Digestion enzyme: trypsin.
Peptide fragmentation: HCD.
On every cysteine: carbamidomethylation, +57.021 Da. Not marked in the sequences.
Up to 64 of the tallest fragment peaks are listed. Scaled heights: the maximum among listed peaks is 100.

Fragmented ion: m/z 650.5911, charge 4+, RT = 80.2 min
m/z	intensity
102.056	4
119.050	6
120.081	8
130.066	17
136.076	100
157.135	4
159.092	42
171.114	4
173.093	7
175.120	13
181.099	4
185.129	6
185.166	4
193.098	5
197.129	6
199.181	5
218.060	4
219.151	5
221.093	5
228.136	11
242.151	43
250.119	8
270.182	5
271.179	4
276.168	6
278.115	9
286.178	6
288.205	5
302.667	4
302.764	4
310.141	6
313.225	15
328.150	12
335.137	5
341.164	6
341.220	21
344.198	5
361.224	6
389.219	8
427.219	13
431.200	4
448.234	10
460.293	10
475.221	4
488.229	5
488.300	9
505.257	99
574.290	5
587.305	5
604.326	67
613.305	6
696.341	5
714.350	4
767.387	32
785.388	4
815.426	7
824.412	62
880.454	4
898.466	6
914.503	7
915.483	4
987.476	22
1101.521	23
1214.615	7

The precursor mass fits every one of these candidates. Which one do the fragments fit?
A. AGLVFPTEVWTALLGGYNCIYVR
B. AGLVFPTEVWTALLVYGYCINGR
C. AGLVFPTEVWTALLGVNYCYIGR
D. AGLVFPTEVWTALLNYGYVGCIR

Answer: D
Matched ions (b and y): 9 for A, 7 for B, 7 for C and 15 for D.

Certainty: almost certain
Peak assignments:
ion	m/z
imm Y	136.08
y(4)	505.26
y(5)	604.33
y(7)	824.41
b(3)	242.15
imm W	159.09
y(6)	767.39
y(9)	1101.52
y(8)	987.48
b(4)	341.22
a(4)	313.23
y(1)	175.12
internal PTEV	427.22
internal PTE	328.15
internal LN	228.14
y(3)	448.23
internal NY	278.12
internal NY-CO	250.12
imm F	120.08
internal TA	173.09
y(10)	1214.62
b(9)	914.50
b(8)	815.43
internal AL	185.13
internal PTE-H2O	310.14
internal PTEVW	613.31
internal TAL	286.18
internal NYG	335.14
internal YG-CO	193.10
internal VFP	344.20
y(2)	288.21
internal YG	221.09
y(5)-NH3	587.31
internal GLV	270.18
y(4)-NH3	488.23
y(5)^2	302.67
internal AL-CO	157.14
internal FPTE	475.22
internal GC	218.06
y(2)-NH3	271.18
internal PTEVWT	714.35
imm E	102.06
internal GL	171.11